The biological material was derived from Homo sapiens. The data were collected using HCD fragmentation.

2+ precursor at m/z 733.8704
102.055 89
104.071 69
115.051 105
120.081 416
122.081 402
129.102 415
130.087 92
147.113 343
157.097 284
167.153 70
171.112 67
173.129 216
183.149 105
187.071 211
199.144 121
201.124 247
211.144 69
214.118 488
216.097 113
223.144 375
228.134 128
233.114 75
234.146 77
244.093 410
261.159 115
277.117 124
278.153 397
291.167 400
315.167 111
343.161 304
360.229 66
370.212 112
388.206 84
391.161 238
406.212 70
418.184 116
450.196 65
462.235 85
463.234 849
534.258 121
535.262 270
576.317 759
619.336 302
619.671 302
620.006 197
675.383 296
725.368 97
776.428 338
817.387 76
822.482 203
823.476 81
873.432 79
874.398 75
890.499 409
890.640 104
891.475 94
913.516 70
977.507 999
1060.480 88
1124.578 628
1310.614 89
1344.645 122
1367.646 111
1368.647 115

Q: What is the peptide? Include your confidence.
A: VGGEFSNTVIGQMK
Probability: 0.99

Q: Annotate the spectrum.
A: 102.055 imm(E) | 115.051 int GG | 120.081 imm(F) | 129.102 a2 | 130.087 y1-NH3 | 147.113 y1 | 157.097 b2 | 171.112 int IG | 173.129 int TV-CO | 187.071 int GE | 201.124 int TV | 214.118 b3 | 216.097 int NT | 244.093 int GGE | 277.117 int EF | 278.153 y2 | 315.167 a4 | 343.161 b4 | 391.161 int GGEF | 406.212 y3 | 450.196 int FSNT | 463.234 y4 | 576.317 y5 | 675.383 y6 | 776.428 y7 | 874.398 b9-NH3 | 977.507 y9 | 1124.578 y10 | 1367.646 y13 | 1368.647 y13 13C